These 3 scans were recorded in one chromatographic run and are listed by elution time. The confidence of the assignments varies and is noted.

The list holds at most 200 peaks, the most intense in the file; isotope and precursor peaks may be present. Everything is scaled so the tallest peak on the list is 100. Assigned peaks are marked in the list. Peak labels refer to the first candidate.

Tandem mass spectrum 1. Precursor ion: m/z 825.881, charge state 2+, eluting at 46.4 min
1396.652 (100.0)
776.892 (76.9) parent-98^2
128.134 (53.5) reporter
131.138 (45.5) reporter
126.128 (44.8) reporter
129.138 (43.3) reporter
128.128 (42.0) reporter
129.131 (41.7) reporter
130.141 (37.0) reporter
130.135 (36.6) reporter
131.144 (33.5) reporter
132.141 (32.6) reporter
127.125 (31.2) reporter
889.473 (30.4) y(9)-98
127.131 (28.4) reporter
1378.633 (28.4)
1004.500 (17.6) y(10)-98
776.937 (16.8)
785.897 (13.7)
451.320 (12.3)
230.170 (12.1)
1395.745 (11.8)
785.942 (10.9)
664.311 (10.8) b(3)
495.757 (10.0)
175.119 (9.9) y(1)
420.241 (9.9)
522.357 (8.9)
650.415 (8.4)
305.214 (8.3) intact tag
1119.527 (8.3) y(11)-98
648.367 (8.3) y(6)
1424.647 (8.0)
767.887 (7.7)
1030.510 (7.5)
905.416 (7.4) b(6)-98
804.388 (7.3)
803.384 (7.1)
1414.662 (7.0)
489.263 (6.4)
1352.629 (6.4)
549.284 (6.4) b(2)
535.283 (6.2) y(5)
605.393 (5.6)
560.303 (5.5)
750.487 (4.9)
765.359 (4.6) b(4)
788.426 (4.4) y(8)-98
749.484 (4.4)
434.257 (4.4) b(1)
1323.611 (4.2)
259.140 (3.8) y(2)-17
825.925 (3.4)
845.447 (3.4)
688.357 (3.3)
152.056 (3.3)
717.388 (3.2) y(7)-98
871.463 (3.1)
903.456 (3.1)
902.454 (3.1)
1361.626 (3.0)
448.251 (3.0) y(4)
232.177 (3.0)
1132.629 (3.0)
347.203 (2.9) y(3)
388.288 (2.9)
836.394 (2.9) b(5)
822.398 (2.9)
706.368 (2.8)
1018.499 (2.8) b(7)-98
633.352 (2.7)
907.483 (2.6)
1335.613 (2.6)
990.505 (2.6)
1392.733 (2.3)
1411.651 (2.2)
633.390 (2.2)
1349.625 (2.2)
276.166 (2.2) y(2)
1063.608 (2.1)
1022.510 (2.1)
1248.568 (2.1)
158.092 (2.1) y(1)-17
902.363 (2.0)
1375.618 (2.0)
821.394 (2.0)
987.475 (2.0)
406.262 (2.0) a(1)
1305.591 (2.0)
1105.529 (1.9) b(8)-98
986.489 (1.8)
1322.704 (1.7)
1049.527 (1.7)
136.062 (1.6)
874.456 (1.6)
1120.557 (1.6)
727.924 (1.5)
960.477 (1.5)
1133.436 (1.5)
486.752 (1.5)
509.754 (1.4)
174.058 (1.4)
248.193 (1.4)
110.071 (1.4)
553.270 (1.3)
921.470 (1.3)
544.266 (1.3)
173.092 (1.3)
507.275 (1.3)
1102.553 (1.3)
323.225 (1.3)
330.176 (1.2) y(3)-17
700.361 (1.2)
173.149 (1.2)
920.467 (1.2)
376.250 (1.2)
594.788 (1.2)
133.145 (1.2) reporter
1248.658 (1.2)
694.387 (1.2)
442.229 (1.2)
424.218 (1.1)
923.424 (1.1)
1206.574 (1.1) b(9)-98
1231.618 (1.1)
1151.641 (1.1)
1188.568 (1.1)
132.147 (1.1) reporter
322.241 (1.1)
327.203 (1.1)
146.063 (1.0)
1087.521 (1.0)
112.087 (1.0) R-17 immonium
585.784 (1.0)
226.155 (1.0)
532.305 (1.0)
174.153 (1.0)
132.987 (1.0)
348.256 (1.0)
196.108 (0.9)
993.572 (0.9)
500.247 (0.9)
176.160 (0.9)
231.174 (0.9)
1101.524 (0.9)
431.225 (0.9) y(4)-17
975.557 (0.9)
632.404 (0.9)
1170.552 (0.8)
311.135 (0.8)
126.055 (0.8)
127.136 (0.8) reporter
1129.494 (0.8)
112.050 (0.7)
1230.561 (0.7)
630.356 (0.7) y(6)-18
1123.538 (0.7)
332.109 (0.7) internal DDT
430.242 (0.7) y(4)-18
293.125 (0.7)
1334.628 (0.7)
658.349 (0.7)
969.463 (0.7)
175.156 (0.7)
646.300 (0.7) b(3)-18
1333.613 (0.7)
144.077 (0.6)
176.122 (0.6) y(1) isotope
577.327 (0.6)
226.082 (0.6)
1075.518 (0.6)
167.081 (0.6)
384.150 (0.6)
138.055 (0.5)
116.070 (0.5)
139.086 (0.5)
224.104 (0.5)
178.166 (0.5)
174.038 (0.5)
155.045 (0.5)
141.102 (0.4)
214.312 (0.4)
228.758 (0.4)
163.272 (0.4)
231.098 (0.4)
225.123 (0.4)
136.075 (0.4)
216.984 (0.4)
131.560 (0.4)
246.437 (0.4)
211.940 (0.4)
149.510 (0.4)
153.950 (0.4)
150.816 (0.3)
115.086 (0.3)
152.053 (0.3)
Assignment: [TMTpro]-EDDTAS[Phospho]ISTATR
Match probability: 0.99

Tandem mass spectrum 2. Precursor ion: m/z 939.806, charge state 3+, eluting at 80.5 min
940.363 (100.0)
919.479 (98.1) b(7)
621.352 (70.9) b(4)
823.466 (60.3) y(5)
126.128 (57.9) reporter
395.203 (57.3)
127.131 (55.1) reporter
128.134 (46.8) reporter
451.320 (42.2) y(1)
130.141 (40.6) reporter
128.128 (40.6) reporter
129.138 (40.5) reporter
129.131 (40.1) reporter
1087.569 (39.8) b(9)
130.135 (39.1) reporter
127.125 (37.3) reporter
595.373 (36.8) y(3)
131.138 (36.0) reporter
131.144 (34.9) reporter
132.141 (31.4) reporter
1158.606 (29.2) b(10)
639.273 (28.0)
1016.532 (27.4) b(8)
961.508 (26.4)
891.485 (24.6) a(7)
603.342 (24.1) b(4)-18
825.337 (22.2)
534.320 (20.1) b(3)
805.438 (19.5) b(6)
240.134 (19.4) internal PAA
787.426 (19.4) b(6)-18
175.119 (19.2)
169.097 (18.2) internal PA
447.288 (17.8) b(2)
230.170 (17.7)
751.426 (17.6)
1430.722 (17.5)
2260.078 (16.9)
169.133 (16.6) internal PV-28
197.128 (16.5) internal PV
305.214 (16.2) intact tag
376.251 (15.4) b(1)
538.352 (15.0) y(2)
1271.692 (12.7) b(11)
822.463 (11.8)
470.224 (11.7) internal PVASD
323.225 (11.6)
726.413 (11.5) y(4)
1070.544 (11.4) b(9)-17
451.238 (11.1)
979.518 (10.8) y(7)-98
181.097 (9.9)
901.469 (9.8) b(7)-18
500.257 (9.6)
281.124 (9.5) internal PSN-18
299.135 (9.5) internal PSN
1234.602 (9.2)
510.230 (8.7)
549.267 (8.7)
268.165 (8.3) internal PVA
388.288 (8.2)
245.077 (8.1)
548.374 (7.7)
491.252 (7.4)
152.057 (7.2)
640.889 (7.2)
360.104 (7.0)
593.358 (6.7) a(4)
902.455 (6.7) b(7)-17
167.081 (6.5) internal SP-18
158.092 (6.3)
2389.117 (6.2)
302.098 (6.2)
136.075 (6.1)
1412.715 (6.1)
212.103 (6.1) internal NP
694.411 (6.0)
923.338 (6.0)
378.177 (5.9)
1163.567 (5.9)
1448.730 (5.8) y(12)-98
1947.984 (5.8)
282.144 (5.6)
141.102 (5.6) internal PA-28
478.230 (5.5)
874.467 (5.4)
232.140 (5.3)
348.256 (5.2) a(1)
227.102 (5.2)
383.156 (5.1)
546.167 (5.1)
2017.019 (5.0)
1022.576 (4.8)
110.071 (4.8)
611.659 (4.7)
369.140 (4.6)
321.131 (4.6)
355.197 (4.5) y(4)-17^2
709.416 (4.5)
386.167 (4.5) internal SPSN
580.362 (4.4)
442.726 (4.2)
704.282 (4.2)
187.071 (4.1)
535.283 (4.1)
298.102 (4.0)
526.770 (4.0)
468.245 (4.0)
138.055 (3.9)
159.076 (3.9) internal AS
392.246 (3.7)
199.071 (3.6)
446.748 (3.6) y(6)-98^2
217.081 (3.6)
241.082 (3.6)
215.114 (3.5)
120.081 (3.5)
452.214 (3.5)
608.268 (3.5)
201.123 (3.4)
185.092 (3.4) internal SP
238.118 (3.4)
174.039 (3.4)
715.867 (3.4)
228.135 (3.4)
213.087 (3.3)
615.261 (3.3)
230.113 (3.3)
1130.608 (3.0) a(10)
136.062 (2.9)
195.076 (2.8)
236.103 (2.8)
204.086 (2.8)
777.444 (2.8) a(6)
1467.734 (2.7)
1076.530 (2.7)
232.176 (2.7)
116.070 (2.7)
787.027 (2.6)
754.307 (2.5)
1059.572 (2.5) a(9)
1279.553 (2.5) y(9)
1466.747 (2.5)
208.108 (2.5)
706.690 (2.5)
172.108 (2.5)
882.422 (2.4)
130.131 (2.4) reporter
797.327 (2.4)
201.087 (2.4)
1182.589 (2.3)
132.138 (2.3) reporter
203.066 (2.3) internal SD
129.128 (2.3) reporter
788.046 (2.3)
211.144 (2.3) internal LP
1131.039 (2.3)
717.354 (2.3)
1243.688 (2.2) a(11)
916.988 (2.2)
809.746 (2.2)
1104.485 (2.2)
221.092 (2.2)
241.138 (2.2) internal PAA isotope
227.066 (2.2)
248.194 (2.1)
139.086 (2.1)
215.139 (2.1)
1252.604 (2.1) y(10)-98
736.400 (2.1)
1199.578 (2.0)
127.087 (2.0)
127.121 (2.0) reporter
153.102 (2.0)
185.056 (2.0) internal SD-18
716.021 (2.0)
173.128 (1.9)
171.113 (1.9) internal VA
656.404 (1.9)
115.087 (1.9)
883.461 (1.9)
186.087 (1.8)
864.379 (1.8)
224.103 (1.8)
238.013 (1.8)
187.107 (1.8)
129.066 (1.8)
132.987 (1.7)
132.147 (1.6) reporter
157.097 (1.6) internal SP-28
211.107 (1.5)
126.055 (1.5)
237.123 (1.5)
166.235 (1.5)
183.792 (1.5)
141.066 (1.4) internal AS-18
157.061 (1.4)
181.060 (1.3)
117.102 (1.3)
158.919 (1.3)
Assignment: [TMTpro]-AASSPSNPAALPVASDSS[Phospho]PMGSK[TMTpro]
Match probability: 0.80
Alternatives: [TMTpro]-AASSPSNPAALPVASDS[Phospho]SPMGSK[TMTpro] - 0.15
The site of the modification is ambiguous.

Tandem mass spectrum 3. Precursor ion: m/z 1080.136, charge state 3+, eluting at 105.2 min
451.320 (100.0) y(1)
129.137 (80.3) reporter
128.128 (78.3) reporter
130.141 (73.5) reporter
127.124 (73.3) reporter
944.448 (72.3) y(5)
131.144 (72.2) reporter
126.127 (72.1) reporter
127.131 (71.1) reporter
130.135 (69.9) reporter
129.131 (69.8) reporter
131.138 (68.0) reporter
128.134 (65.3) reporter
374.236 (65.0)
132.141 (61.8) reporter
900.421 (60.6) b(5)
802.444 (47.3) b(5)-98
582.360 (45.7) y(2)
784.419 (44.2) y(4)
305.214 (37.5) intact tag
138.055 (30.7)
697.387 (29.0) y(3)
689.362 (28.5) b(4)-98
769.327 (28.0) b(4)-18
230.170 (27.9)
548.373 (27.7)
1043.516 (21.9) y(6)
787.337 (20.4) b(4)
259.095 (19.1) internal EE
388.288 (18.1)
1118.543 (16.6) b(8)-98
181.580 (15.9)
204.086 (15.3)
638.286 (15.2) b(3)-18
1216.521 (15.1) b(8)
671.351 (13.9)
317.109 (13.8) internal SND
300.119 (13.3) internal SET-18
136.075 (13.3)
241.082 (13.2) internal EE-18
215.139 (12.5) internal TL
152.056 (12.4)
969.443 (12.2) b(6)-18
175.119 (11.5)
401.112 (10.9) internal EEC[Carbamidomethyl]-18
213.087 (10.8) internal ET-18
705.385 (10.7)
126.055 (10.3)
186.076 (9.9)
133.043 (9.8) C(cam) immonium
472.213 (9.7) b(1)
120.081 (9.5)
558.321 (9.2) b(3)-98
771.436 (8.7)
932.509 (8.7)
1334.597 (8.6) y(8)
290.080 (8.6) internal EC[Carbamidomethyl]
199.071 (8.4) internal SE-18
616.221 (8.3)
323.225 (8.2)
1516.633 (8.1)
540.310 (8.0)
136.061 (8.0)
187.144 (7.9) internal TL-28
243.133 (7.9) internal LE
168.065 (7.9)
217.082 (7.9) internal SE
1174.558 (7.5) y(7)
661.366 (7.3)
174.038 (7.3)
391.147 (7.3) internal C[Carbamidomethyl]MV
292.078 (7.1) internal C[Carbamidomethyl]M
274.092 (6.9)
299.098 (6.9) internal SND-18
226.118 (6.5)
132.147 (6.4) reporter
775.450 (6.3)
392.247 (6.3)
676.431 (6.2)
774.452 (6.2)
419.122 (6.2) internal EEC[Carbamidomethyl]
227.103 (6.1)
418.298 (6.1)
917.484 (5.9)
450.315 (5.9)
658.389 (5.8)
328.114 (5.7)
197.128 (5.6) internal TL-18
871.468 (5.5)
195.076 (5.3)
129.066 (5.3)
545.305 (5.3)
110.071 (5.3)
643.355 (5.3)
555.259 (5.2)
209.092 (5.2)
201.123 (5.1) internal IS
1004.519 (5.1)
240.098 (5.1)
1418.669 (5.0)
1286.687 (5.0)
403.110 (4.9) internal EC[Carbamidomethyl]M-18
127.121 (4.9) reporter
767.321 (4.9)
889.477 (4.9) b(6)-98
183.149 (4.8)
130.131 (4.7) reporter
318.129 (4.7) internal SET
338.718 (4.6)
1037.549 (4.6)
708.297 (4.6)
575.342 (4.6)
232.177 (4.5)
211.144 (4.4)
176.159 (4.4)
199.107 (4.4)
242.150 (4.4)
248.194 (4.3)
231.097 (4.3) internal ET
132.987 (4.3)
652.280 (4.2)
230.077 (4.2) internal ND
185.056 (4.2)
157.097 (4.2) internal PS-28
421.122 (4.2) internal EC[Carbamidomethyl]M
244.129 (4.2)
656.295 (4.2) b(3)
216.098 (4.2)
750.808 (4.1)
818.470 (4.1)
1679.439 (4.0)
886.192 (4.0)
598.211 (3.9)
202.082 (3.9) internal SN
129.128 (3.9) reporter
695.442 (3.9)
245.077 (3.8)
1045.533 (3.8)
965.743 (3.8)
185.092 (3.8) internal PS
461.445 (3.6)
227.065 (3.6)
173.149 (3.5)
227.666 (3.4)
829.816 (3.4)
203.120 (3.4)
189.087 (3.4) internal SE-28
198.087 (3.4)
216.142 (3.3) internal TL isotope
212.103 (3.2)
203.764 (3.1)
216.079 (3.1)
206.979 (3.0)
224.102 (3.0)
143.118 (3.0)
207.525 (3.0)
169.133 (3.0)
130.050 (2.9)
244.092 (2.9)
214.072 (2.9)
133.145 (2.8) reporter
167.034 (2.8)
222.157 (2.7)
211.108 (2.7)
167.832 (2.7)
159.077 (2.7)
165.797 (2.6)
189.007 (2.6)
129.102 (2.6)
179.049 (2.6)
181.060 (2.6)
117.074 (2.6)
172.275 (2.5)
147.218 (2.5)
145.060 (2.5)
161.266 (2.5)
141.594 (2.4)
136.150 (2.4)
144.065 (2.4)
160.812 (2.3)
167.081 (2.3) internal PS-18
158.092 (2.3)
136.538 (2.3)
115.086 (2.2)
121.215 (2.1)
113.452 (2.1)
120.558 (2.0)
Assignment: [TMTpro]-S[Phospho]PSMISNDSETLEEC[Carbamidomethyl]MVC[Carbamidomethyl]SDMK[TMTpro]
Match probability: 0.98

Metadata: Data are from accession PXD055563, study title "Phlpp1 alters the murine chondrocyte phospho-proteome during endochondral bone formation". Taxon: Mus musculus. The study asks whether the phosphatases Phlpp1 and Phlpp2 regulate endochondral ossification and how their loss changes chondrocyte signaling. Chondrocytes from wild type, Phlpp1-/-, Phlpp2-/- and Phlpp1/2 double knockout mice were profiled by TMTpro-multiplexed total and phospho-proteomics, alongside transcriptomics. Recorded for this sample: material: chondrocytes; extract: phosphopeptide enriched (Fe-NTA); fraction: 10. Proteolysis: trypsin. Spectra from Orbitrap Fusion Lumos.